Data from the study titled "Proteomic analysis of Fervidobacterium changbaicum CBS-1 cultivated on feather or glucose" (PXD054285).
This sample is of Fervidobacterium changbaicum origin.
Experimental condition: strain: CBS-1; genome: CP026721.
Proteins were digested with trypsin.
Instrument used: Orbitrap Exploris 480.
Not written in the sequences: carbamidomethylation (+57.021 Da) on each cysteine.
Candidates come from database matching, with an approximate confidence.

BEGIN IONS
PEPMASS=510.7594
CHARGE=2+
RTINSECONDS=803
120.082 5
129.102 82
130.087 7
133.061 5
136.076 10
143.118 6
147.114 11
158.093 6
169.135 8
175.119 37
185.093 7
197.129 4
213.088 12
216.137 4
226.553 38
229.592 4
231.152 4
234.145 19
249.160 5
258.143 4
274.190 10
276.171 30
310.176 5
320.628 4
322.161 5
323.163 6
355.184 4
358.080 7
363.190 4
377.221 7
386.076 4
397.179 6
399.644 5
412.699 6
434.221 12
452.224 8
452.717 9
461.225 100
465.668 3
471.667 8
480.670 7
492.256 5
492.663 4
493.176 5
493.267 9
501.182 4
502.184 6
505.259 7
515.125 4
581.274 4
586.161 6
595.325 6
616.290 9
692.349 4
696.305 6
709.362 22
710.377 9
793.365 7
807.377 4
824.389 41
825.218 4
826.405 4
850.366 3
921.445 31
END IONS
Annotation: 461.225 y7^2+, 129.102 y1-H2O, 824.389 y6, 921.445 y7, 709.362 y5, 147.114 y1, 136.076 Y immonium, 452.717 y7-NH3^2+, 169.135 a2, 452.224 y7-H2O^2+, 130.087 y1-NH3, 595.325 y4, 412.699 y6^2+, 197.129 b2, 258.143 y2-H2O, 355.184 y5^2+
Top candidate: VPDNYREK, fairly high, 95%
Modifications: none; Formula: C44H69N13O15; Calculated monoisotopic mass: 1019.5036 Da; Intensity explained: 48%; Backbone bonds with an ion: 5 of 7; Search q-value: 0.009; Protein's organism: Fervidobacterium changbaicum